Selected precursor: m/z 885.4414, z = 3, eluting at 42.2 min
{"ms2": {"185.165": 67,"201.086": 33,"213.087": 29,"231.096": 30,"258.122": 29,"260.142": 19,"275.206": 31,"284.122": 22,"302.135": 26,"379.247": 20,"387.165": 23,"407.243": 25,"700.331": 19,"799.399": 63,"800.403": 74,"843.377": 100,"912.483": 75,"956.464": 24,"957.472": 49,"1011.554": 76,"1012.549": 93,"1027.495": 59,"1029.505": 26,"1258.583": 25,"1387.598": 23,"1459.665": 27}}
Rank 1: VIGHYTQLVWAETEAIGC(cam)GYMKK - high, 90%
Modifications: carbamidomethylation on C18
Elemental formula: C120H184N30O34S2
Theoretical neutral mass: 2653.3033 Da
Intensity explained: 71%
Bonds covered: 8 of 22
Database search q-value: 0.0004
Neutral mass: 2653.302 Da
Residues whose order the peaks leave open: V1-H4, Y5-Q7, W10-E14, G17-M21
Matched peaks: a2 185.165, internal AE 201.086, internal ET-H2O 213.087, internal ET 231.096, internal WA 258.122, internal MK 260.142, y2 275.206, internal WAE 387.165, b4 407.243, b7 799.399, y7 843.377, b8 912.483, y8 956.464, b9 1011.554, b9 iso1 1012.549, y9 1027.495

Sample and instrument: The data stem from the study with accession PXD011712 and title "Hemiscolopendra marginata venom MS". This sample is of Hemiscolopendra marginata origin. The sample: material: whole venom; treatment: spiked with E. coli protein standards. Digest: trypsin. Measurements were performed with Q Exactive as the instrument.